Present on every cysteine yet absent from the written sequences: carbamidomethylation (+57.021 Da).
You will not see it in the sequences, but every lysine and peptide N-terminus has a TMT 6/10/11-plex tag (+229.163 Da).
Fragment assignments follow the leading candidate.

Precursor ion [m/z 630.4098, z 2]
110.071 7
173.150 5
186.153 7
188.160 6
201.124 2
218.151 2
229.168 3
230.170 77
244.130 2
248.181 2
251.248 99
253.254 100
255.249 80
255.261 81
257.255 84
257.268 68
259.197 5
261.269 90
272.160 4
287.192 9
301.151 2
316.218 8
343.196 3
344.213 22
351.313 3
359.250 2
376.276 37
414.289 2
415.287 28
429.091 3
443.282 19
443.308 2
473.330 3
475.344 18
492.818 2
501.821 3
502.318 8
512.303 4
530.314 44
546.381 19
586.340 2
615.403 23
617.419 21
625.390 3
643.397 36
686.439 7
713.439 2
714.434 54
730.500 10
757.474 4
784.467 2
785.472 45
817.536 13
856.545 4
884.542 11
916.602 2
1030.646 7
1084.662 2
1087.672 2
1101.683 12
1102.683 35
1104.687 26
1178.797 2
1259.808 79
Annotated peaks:
376.276 → y1+ +K
475.344 → y2+ +V
546.381 → y3+ +A
617.419 → y4+ +A
730.500 → y5+ +L
817.536 → y6+ +S
916.602 → y7+ +V
287.192 → b1+ +G
344.213 → b2+ +G
443.282 → b3+ +V
530.314 → b4+ +S
643.397 → b5+ +L
714.434 → b6+ +A
785.472 → b7+ +A
884.542 → b8+ +V
359.250 → y1-NH3+
512.303 → b4-H2O+
625.390 → b5-H2O+
259.197 → a1+
316.218 → a2+
415.287 → a3+
502.318 → a4+
615.403 → a5+
686.439 → a6+
757.474 → a7+
856.545 → a8+
1259.808 → precursor+
244.130 → internal-GVS
272.160 → internal-SLA
343.196 → internal-SLAA
230.170 → tag ion
Leading candidate: GGVSLAAVK (0.99)
Mods: only the fixed ones; Molecular formula: C51[13C]8H104N12[15N]2O15; Monoisotopic mass: 1258.8015 Da; Share of listed intensity explained: 45%; Bond coverage: 8 of 8; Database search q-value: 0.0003; Order taken from the database: none

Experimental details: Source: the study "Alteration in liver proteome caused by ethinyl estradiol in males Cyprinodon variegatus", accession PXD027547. Biological source: Cyprinodon variegatus. Conditions of this sample: run type: fraction series; material: liver; sex: male; TMT mix: 5 ethinyl estradiol 100 ng/L pools and 5 solvent control (DMSO) pools; time: 7 days exposure. For digestion, trypsin was used. Spectrometer: LTQ Orbitrap Elite.